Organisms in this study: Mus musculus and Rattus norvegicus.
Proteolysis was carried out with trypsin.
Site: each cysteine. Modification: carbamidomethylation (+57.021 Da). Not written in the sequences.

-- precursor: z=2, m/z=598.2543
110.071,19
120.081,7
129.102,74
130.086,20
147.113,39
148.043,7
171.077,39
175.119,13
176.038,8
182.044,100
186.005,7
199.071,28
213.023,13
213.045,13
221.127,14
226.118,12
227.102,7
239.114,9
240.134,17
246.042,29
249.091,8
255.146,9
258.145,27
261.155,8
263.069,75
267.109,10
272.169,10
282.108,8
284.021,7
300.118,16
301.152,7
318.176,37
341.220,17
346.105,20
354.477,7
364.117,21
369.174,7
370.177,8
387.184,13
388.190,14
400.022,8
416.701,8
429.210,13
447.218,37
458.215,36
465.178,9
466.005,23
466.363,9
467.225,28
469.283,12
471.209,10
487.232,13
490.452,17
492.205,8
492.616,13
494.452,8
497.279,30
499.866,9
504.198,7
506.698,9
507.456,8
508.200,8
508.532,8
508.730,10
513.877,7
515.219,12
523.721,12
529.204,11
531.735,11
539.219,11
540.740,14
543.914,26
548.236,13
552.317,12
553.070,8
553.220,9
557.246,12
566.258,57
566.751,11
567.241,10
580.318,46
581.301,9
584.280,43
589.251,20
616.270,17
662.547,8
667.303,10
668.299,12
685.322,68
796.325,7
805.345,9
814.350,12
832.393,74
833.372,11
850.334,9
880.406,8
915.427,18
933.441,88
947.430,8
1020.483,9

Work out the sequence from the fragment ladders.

Precursor m/z = 598.2543, charge = 2+, neutral mass = 1194.494 Da.

Reading from the C-terminal end, the y series starts at water plus a proton (19.018):
y1 147.113: +128.095 = K
y2 261.155: +114.042 = N
y3 318.176: +57.021 = G
y4 447.218: +129.042 = E
y5 584.280: +137.062 = H
y6 685.322: +101.042 = T
y7 832.393: +147.071 = F
y8 933.441: +101.048 = T
Delta mass, final y ion to intact peptide (MH+): 262.06 = maybe D + M(+15.99); order not shown

The b series goes from the N-terminus, and its starting value is a proton (1.007):
b2 263.069: +262.062 = maybe D + M(+15.99), or M + M; order not shown
b3 364.117: +101.048 = T

Together the steps give (262.062 Da)TFTHEGNK, with each open stretch written as its mass.

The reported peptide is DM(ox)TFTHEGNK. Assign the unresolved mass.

The gap of 262.062 is DM(ox), calculated 262.062.
Total: 1194.498 Da calculated, 1194.494 Da from the precursor.

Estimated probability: 99%
Assignments:
* 110.071 = Imm-H
* 120.081 = Imm-F
* 129.102 = y1-H2O
* 130.086 = y1-NH3
* 147.113 = y1
* 199.071 = b2-CH4SO
* 239.114 = TH internal
* 249.091 = M(ox)T internal
* 261.155 = y2
* 263.069 = b2
* 267.109 = HE internal
* 300.118 = b3-CH4SO
* 301.152 = y3-NH3
* 318.176 = y3
* 346.105 = b3-H2O
* 364.117 = b3
* 416.701 = y7^2+
* 429.210 = y4-H2O
* 447.218 = y4
* 458.215 = y8-H2O^2+
* 467.225 = y8^2+
* 487.232 = TFTH internal
* 515.219 = FTHE internal
* 531.735 = y9-H2O^2+
* 540.740 = y9^2+
* 548.236 = b5-CH4SO
* 566.258 = precursor-CH4SO^2+
* 566.751 = precursor-CH4SO^2+ isotope
* 584.280 = y5
* 589.251 = precursor-H2O^2+
* 668.299 = y6-NH3
* 685.322 = y6
* 832.393 = y7
* 915.427 = y8-H2O
* 933.441 = y8